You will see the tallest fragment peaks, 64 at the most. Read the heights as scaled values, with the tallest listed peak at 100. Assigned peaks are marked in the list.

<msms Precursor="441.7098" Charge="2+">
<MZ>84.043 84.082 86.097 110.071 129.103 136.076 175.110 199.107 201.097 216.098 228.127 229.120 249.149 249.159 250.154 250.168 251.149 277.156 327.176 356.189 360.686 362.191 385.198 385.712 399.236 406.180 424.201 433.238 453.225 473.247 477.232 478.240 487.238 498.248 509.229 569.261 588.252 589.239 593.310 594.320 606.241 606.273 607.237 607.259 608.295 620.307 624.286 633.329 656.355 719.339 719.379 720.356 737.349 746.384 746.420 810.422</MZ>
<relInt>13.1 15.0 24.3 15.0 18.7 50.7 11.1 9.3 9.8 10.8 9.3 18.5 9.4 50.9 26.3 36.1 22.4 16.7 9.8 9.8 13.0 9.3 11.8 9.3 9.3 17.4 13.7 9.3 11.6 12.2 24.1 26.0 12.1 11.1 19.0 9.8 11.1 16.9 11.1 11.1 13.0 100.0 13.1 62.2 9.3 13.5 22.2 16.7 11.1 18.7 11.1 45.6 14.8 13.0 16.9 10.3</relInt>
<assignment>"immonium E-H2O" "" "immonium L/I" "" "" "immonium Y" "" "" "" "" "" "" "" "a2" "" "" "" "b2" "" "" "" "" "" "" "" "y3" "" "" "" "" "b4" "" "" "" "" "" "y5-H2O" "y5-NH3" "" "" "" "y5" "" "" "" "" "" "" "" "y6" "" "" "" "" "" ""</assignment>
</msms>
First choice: YIEAC(cam)AR
Probability: 0.75
Other contenders: none in contention
Precursor neutral mass: 881.405 Da

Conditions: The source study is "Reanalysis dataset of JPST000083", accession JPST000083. Derived from Homo sapiens. Sample conditions: strain: 414C2 induced pluripotent stem cell line; material: cells. Cleaved with trypsin. Note that the instrument was TripleTOF 5600.